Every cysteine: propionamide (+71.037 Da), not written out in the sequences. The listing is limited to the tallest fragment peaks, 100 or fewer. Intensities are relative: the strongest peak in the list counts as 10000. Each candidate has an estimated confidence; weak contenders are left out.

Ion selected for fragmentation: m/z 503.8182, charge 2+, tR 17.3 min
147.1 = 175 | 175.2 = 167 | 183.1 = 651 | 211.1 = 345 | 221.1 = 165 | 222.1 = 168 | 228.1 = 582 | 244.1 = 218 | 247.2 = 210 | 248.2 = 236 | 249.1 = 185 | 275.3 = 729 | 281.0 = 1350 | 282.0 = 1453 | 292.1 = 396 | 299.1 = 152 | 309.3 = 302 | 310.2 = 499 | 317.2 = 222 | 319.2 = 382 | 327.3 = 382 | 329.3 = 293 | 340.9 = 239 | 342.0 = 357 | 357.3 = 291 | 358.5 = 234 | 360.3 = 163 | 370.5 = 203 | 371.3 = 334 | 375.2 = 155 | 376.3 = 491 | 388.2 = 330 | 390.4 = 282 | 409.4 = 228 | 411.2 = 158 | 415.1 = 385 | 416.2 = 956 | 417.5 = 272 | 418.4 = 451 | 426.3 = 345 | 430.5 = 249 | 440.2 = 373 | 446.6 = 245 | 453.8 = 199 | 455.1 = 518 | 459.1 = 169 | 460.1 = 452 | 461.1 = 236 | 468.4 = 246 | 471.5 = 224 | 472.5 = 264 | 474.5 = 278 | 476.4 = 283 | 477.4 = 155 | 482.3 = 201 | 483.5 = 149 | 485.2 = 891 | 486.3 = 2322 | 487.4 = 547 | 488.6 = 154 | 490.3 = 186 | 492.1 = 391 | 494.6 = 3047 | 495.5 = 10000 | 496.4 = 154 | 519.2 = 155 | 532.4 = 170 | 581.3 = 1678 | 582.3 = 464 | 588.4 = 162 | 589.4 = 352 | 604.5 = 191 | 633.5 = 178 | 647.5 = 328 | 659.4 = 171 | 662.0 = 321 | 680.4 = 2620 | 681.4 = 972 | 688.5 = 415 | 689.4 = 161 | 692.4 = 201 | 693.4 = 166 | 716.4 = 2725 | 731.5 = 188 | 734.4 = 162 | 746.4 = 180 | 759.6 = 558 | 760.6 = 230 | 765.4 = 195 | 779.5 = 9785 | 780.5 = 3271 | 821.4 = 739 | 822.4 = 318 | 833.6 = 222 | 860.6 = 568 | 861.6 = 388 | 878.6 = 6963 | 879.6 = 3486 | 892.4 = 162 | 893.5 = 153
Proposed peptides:
  KVVVYVATK	0.99
Modifications: none
Calculated mass: 1005.6223 Da
Share of listed intensity explained: 50%
Backbone bonds with an ion: 7 of 8
Measured neutral mass: 1005.622 Da
Order not shown by the fragments: T8-K9
Marked peaks:
b2-NH3	211.1
b2	228.1
y2	248.2
b3-H2O	309.3
b3-NH3	310.2
y3	319.2
b3	327.3
b4-NH3	409.4
y4	418.4
b4	426.3
precursor-H2O^2	494.6
y5	581.3
y5 M+1	582.3
b5	589.4
y6	680.4
y6 M+1	681.4
b6	688.5
b6 M+1	689.4
b7	759.6
b7 M+1	760.6
y7	779.5
y7 M+1	780.5
y8	878.6
y8 M+1	879.6

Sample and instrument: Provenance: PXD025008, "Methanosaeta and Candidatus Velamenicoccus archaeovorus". Recorded for this sample: run type: fraction series; organism: Methanosaeta and Candidatus Velamenicoccus archaeovorus (enrichment culture); material: cells; medium: methanogenic medium with limonene as carbon source; extract: 10 000 S pellet (10kS cells); fraction: gel slice 04. The peptides come from proteins digested with trypsin. Recorded with CID fragmentation (instrument: LTQ Orbitrap Velos). The fragment scans are low resolution (about ±0.5 m/z).